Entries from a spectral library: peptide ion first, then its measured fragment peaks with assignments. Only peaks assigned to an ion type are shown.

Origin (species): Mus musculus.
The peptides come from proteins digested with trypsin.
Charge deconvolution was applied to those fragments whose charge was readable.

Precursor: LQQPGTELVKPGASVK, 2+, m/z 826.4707
	mass:101.071 | ab:9 | assignment:immonium Q
	mass:129.103 | ab:5 | assignment:y1-H2O+
	mass:130.087 | ab:3 | assignment:y1-NH3+
	mass:147.113 | ab:7 | assignment:y1+
	mass:225.124 | ab:6 | assignment:b2-NH3+
	mass:242.150 | ab:37 | assignment:b2+
	mass:257.125 | ab:5 | assignment:int QQ
	mass:353.183 | ab:4 | assignment:b3-NH3+
	mass:370.210 | ab:15 | assignment:b3+
	mass:498.259 | ab:5 | assignment:int PGTEL
	mass:540.315 | ab:3 | assignment:y6-H2O+
	mass:558.326 | ab:28 | assignment:y6+
	mass:597.327 | ab:7 | assignment:int PGTELV
	mass:686.422 | ab:13 | assignment:y7+
	mass:696.897 | ab:18 | assignment:y14-H2O++
	mass:785.490 | ab:6 | assignment:y8+
	mass:898.573 | ab:7 | assignment:y9+
	mass:1027.612 | ab:6 | assignment:y10+
	mass:1185.685 | ab:6 | assignment:y12+
	mass:1282.740 | ab:100 | assignment:y13+
	mass:1393.777 | ab:44 | assignment:y14-NH3+
How sure: high

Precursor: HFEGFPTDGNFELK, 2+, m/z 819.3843
	mass:110.071 | ab:100 | assignment:immonium H
	mass:120.081 | ab:29 | assignment:immonium F
	mass:129.102 | ab:30 | assignment:y1-H2O+
	mass:130.086 | ab:15 | assignment:y1-NH3+
	mass:147.113 | ab:28 | assignment:y1+
	mass:257.139 | ab:64 | assignment:a2+
	mass:260.197 | ab:25 | assignment:y2+
	mass:277.117 | ab:13 | assignment:int FE
	mass:285.135 | ab:86 | assignment:b2+
	mass:334.139 | ab:10 | assignment:int FEG
	mass:396.166 | ab:37 | assignment:b3-H2O+
	mass:414.177 | ab:9 | assignment:b3+
	mass:471.195 | ab:11 | assignment:b4+
	mass:590.272 | ab:30 | assignment:a5+
	mass:618.266 | ab:45 | assignment:b5+
	mass:707.373 | ab:34 | assignment:y6+
	mass:822.400 | ab:9 | assignment:y7+
	mass:1020.498 | ab:73 | assignment:y9+
	mass:1102.456 | ab:17 | assignment:b10+
	mass:1224.586 | ab:24 | assignment:y11+
	mass:1353.629 | ab:27 | assignment:y12+
	mass:1378.559 | ab:14 | assignment:b12+
How sure: high

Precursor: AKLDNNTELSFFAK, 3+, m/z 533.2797
	mass:102.055 | ab:21 | assignment:immonium E
	mass:120.081 | ab:64 | assignment:immonium F
	mass:129.102 | ab:100 | assignment:y1-H2O+
	mass:130.087 | ab:22 | assignment:y1-NH3+
	mass:147.113 | ab:40 | assignment:y1+
	mass:200.139 | ab:21 | assignment:b2+
	mass:201.123 | ab:14 | assignment:y2-NH3+
	mass:218.150 | ab:23 | assignment:y2+
	mass:365.223 | ab:27 | assignment:y3+
	mass:382.175 | ab:13 | assignment:int SFF
	mass:512.289 | ab:24 | assignment:y4+
	mass:599.320 | ab:73 | assignment:y5+
	mass:656.338 | ab:15 | assignment:b6+
	mass:712.404 | ab:64 | assignment:y6+
	mass:841.447 | ab:29 | assignment:y7+
	mass:869.400 | ab:12 | assignment:b8-NH3+
How sure: high

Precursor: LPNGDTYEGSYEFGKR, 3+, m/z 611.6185
	mass:102.055 | ab:27 | assignment:immonium E
	mass:120.081 | ab:31 | assignment:immonium F
	mass:136.076 | ab:100 | assignment:immonium Y
	mass:175.119 | ab:27 | assignment:y1+
	mass:183.149 | ab:24 | assignment:a2+
	mass:507.305 | ab:42 | assignment:y4+
	mass:636.347 | ab:49 | assignment:y5+
	mass:799.411 | ab:43 | assignment:y6+
	mass:943.461 | ab:75 | assignment:y8+
	mass:1072.506 | ab:26 | assignment:y9+
	mass:1508.661 | ab:17 | assignment:y13+
	mass:1622.707 | ab:30 | assignment:y14+
	mass:1719.754 | ab:56 | assignment:y15+
How sure: high

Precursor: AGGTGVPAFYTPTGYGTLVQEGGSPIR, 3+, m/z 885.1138
	mass:136.076 | ab:29 | assignment:immonium Y
	mass:169.097 | ab:13 | assignment:int PA
	mass:175.120 | ab:15 | assignment:y1+
	mass:316.165 | ab:22 | assignment:int PAF
	mass:326.145 | ab:17 | assignment:b5-H2O+
	mass:344.155 | ab:12 | assignment:b5+
	mass:385.256 | ab:23 | assignment:y3+
	mass:415.230 | ab:39 | assignment:a6+
	mass:425.214 | ab:58 | assignment:b6-H2O+
	mass:443.224 | ab:30 | assignment:b6+
	mass:472.287 | ab:13 | assignment:y4+
	mass:479.228 | ab:11 | assignment:int PAFY
	mass:529.312 | ab:13 | assignment:y5+
	mass:580.276 | ab:18 | assignment:int PAFYT
	mass:586.331 | ab:71 | assignment:y6+
	mass:715.374 | ab:54 | assignment:y7+
	mass:825.418 | ab:10 | assignment:y8-H2O+
	mass:826.412 | ab:12 | assignment:y8-NH3+
	mass:843.432 | ab:100 | assignment:y8+
	mass:942.502 | ab:70 | assignment:y9+
	mass:1055.596 | ab:22 | assignment:y10+
	mass:1156.623 | ab:10 | assignment:y11+
	mass:1213.660 | ab:34 | assignment:y12+
	mass:1631.851 | ab:17 | assignment:y16+
	mass:1632.841 | ab:22 | assignment:y16+ iso1
How sure: high

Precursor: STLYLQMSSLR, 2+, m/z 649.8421
	mass:101.071 | ab:18 | assignment:immonium Q
	mass:136.076 | ab:100 | assignment:immonium Y
	mass:175.119 | ab:32 | assignment:y1+
	mass:189.087 | ab:14 | assignment:b2+
	mass:284.162 | ab:40 | assignment:b3-H2O+
	mass:462.268 | ab:16 | assignment:y4+
	mass:593.308 | ab:29 | assignment:y5+
	mass:721.367 | ab:56 | assignment:y6+
	mass:817.420 | ab:13 | assignment:y7-NH3+
	mass:834.452 | ab:68 | assignment:y7+
	mass:997.515 | ab:59 | assignment:y8+
	mass:1110.599 | ab:15 | assignment:y9+
How sure: high